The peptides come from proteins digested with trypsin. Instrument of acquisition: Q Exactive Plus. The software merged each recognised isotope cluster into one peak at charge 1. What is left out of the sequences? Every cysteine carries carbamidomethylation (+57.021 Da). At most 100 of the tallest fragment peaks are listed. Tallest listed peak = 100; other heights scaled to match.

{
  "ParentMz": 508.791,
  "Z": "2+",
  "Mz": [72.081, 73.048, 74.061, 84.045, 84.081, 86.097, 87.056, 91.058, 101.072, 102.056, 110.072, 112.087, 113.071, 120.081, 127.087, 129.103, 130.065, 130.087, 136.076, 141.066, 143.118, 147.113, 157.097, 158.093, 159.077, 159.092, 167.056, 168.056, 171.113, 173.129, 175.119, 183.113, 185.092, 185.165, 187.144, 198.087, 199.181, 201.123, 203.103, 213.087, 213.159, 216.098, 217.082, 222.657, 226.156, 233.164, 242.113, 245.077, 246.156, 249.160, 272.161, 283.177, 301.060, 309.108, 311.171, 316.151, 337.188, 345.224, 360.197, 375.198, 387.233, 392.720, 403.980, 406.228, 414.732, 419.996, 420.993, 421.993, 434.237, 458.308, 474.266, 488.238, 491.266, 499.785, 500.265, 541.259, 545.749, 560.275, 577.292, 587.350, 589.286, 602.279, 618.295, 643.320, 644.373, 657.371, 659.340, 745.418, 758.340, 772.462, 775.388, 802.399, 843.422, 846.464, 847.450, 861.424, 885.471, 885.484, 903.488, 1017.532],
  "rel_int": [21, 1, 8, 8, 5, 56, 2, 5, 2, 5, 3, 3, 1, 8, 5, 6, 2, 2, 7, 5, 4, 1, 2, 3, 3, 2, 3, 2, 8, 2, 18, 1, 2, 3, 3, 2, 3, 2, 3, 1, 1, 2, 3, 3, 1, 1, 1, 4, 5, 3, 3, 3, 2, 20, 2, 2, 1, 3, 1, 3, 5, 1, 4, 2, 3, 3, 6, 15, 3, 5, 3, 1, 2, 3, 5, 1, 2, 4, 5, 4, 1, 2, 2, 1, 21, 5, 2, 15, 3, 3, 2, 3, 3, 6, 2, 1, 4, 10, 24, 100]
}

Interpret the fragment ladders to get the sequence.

With a charge of 2+, the precursor at m/z 508.791 amounts to 1015.567 Da as a neutral molecule.

y ladder (C-terminus first), start = water + proton (19.018):
y1 175.119: +156.101 = R
y2 246.156: +71.037 = A
y3 345.224: +99.068 = V
y4 458.308: +113.084 = L/I
y5 587.350: +129.042 = E
y6 644.373: +57.023 = G
y7 745.418: +101.045 = T
y8 846.464: +101.046 = T
y9 903.488: +57.024 = G
Remaining mass between the last y ion and MH+: 113.09 = L/I

b ladder (N-terminus first), start = proton (1.007):
b2 171.113: +170.106 = possibly A + V, or G + L/I (order not shown)
b3 272.161: +101.048 = T

Calculated mass 1015.566 Da; matched peptide IGTTGEIVAR. The steps do not tell L from I, so the letters chosen there are not shown by the ladders.

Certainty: 99%
Peak annotations:
86.097: Imm-L/I
903.488: y9
644.373: y6
72.081: Imm-V
175.119: y1
745.418: y7
885.484: y9-18
84.045: Imm-E-18
74.061: Imm-T
171.113: b2
846.464: y8
458.308: y4
102.056: Imm-E
246.156: y2
587.350: y5
143.118: a2
272.161: b3
112.087: Imm-R-17
345.224: y3
499.785: precursor-18^2+
158.093: y1-17
414.732: y8-18^2+
541.259: b6-18